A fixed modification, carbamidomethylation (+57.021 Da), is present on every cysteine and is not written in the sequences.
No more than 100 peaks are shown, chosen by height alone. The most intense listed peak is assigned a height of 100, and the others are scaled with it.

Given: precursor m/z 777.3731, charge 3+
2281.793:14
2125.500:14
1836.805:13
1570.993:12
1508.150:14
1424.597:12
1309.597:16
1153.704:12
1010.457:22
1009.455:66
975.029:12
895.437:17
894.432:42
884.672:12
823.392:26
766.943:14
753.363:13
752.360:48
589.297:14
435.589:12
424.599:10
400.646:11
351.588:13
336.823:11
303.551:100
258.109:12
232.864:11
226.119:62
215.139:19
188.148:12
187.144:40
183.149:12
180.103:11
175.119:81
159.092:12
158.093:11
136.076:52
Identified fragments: y(1) at 175.12 | y(5) at 589.30 | y(6) at 752.36 | y(7) at 823.39 | y(8) at 894.43 | y(9) at 1009.46 | y(12) at 1309.60 | b(2) at 215.14 | y(1)-NH3 at 158.09 | a(2) at 187.14 | PQ internal at 226.12 | DAA internal at 258.11 | Imm-Y at 136.08 | a(2) 13C at 188.15 | y(6) 13C at 753.36 | y(8) 13C at 895.44 | y(9) 13C at 1010.46
Call: ITSSFPQLM(+15.99)SNVDAAYEVADR
Estimated confidence: likely, 65%
Alternative assignments: ITSSFP(+15.99)QLMSNVDAAYEVADR (long shot, 25%)
The peaks do not settle the modification site.
Source protein: Matrix metallopeptidase 20 (MMP20, F7BFH0)
Position in protein: 336-356
Measured neutral mass: 2329.097 Da

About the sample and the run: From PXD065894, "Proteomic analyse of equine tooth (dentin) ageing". The specimen is from Equus caballus. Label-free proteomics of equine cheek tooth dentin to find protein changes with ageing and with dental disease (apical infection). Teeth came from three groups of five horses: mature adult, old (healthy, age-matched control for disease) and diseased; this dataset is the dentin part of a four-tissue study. Experimental condition: material: dentin. Digestion enzyme: trypsin. The mass spectrometer used for acquisition was Q Exactive HF.